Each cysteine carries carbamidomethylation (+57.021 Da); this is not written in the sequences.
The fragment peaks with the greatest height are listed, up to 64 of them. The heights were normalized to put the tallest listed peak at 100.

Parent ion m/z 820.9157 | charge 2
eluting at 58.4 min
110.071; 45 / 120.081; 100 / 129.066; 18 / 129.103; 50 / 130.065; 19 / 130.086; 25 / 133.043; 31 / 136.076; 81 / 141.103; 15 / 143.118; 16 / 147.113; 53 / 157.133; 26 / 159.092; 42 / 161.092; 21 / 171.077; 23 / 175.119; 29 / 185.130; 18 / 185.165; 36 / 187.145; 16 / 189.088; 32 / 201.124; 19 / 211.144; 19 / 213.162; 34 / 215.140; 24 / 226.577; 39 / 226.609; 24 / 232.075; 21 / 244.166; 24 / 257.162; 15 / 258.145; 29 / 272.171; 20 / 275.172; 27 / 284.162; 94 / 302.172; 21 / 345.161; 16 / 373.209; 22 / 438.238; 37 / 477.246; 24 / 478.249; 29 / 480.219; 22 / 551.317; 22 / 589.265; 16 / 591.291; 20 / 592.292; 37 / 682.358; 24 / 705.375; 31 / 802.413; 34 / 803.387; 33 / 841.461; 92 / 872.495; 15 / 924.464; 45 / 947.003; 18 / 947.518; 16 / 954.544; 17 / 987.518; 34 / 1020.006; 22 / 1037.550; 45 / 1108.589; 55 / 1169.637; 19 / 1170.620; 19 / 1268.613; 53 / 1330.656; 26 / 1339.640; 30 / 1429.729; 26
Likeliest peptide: STLACALNQMLYQK
Match confidence: very high, 99%
Not ruled out: none found
Mods: only the fixed ones
Bond coverage: 11 of 13
Neutral mass: 1639.817 Da
Matched peaks: {"147.113": "y1", "275.172": "y2", "438.238": "y3", "551.317": "y4", "682.358": "y5", "924.464": "y7", "1037.550": "y8", "1108.589": "y9", "1268.613": "y10", "1339.640": "y11", "189.088": "b2", "302.172": "b3", "373.209": "b4", "129.103": "y1-H2O", "130.086": "y1-NH3", "257.162": "y2-H2O", "258.145": "y2-NH3", "171.077": "b2-H2O", "284.162": "b3-H2O", "161.092": "a2", "345.161": "internal LAC", "133.043": "imm. C(cam)", "136.076": "imm. Y"}

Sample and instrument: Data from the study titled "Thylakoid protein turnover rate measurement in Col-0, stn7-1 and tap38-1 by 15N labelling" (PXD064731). Sample source (organism): Arabidopsis thaliana. The proteins underwent trypsin digestion. Which instrument and fragmentation? Orbitrap Exploris 240 and HCD.